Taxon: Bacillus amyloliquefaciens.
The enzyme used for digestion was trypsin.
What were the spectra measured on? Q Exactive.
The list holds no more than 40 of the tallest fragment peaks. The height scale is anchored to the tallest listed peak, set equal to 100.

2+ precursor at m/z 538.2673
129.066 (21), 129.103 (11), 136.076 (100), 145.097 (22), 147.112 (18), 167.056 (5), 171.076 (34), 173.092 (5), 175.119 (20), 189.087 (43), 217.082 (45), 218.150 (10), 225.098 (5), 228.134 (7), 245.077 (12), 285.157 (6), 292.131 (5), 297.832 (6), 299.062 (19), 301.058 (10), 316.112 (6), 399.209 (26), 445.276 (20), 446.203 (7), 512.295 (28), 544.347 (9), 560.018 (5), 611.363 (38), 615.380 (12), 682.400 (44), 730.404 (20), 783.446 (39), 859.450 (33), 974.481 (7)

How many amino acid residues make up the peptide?
The peptide has 10 residues.

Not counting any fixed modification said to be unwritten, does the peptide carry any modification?
The answer is no.

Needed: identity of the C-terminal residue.
K, that is, lysine.

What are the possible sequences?
TDEDAVNLAK (confidence 0.99)

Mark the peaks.
| m/z | ion |
|---|---|
| 129.103 | y1-H2O+ |
| 147.112 | y1+ |
| 189.087 | a2+ |
| 217.082 | b2+ |
| 218.150 | y2+ |
| 285.157 | int AVN |
| 316.112 | int EDA |
| 445.276 | y4+ |
| 544.347 | y5+ |
| 615.380 | y6+ |
| 730.404 | y7+ |
| 859.450 | y8+ |
| 974.481 | y9+ |
Probably mixed in: AGYTAVISHR, charge 2, m/z 537.79; its peaks: b2+ 129.066, y1+ 175.119, b3+ 292.131, y3+ 399.209, y4+ 512.295, y5+ 611.363, y6+ 682.400, y7+ 783.446